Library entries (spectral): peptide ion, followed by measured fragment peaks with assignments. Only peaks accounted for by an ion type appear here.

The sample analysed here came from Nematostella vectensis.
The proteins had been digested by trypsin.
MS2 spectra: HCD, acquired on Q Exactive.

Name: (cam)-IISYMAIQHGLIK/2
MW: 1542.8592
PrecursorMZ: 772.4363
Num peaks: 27
110.071 5 immonium H
129.103 10 y1-H2O
130.086 6 y1-NH3
136.076 10 immonium Y
143.118 100 a1
147.113 10 y1
256.202 83 a2
260.196 6 y2
284.197 19 b2
353.218 15 b3-H2O
371.229 12 b3
430.303 6 y4
516.281 13 b4-H2O
534.290 5 b4
567.362 12 y5
678.390 4 y6-NH3
687.381 4 y12++
695.423 6 y6
736.371 5 b6
808.502 8 y7
879.545 15 y8
1010.586 11 y9
1114.566 9 b9
1173.641 11 y10
1243.644 4 y11-NH3
1260.676 50 y11
1373.759 6 y12
ID confidence: 85%

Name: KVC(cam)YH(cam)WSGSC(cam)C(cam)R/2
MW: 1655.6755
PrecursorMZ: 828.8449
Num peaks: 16
175.119 14 y1
260.107 8 int(VC(cam))
318.121 11 y2-NH3
324.100 9 int(C(cam)Y)
358.150 12 int(YH(cam))
518.184 18 int(C(cam)YH(cam))
553.719 16 y8++
715.264 47 y10++
726.263 75 y6
745.349 15 b5
764.804 28 y11++
820.329 19 prec-NH3++
912.341 100 y7
1106.427 49 y8
1269.500 16 y9
1429.501 13 y10
ID confidence: 90%